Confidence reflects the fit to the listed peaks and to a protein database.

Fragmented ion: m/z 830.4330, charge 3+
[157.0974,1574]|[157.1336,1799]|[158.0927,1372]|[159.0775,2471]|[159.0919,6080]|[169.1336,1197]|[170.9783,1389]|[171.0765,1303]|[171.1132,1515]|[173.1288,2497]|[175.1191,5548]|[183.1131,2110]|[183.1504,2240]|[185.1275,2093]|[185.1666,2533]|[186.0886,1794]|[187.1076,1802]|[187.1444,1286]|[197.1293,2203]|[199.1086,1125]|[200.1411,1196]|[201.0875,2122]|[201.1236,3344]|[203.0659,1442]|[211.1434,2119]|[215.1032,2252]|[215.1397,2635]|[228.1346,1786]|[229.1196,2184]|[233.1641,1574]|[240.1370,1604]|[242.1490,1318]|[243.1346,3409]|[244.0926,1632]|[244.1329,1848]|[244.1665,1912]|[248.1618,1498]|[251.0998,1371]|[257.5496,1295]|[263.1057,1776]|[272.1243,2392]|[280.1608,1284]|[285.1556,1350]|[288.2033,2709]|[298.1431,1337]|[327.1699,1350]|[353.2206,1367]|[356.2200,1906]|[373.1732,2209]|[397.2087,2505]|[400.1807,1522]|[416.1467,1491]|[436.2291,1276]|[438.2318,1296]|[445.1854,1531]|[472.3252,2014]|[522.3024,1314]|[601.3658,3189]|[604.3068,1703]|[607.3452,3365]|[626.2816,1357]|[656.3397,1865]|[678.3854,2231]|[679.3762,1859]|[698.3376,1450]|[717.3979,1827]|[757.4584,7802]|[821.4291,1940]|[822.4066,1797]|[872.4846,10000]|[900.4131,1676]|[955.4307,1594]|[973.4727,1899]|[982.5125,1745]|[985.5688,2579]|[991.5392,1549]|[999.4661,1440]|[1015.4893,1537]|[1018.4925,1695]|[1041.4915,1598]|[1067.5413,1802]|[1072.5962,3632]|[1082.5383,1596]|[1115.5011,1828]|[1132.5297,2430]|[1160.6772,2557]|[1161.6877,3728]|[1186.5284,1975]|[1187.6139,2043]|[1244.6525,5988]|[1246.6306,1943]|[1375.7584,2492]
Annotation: 175.1191 (y1), 288.2033 (y2), 472.3252 (y4), 601.3658 (y5), 757.4584 (y7), 872.4846 (y8), 985.5688 (y9), 1072.5962 (y10), 1187.6139 (y11), 1244.6525 (y12), 679.3762 (y13^2), 229.1196 (b4^2), 604.3068 (b5), 717.3979 (b6), 1018.4925 (b9), 1132.5297 (b10), 158.0927 (y1-NH3), 240.1370 (b2-NH3), 1115.5011 (b10-NH3), 272.1243 (int(DGV)), 285.1556 (int(NLG)), 373.1732 (int(LGDS)), 400.1807 (int(DNLG))
Top candidate: KQEAFLADDNLGDSLDGVEALIR
How sure: 90%
Other candidates: none
Mods: none
Theoretical neutral mass: 2488.2445 Da
Precursor mass error: +13.1 ppm
Intensity explained: 35%
Backbone bonds with an ion: 15 of 22
Observed mass: 2488.277 Da
Cleavage: one end was not made by the enzyme
Order not fixed by the main ion series: K1-A4, A7-D9, G17-V18, A20-L21

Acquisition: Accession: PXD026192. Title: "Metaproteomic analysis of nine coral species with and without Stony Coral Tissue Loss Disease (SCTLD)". Sample conditions: organism: Pseudodiploria clivosa; material: coral nubbin (tissue with skeleton). Protease: trypsin. Analysis was carried out on Orbitrap Fusion Lumos.